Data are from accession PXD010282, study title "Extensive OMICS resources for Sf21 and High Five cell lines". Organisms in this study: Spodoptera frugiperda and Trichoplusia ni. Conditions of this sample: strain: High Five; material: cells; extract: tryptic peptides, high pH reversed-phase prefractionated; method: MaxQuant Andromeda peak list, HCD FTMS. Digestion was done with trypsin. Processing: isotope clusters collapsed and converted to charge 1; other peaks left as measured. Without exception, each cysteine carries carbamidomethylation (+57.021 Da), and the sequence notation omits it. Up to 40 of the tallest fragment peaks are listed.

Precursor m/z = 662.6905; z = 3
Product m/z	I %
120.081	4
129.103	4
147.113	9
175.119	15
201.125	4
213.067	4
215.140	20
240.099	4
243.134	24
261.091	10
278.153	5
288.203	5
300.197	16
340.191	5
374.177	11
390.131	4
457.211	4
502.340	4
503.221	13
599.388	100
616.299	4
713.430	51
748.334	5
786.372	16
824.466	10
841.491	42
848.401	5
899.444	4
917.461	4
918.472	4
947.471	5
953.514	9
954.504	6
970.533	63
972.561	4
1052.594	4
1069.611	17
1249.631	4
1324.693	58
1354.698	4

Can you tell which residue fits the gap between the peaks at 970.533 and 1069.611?
The residue matching the gap of 99.078 is valine (V), residue mass 99.068.

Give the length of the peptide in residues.
17 residues in total.

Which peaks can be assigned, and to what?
{"y1+": 175.119, "SL internal": 201.125, "a2+": 215.140, "b2+": 243.134, "EM internal": 261.091, "y2+": 288.203, "y5++": 300.197, "b3+": 374.177, "EME internal": 390.131, "y4+": 502.340, "b4+": 503.221, "y5+": 599.388, "b5+": 616.299, "y6+": 713.430, "b7-H2O+": 786.372, "y7-NH3+": 824.466, "y7+": 841.491, "b8+": 917.461, "b8+ iso1": 918.472, "y8-NH3+": 953.514, "y8+": 970.533, "y9+": 1069.611}

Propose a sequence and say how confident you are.
IEMEITSLVEQNPTLLR
Est. probability: 99%

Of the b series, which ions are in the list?
b2, b3, b4, b5 and b8.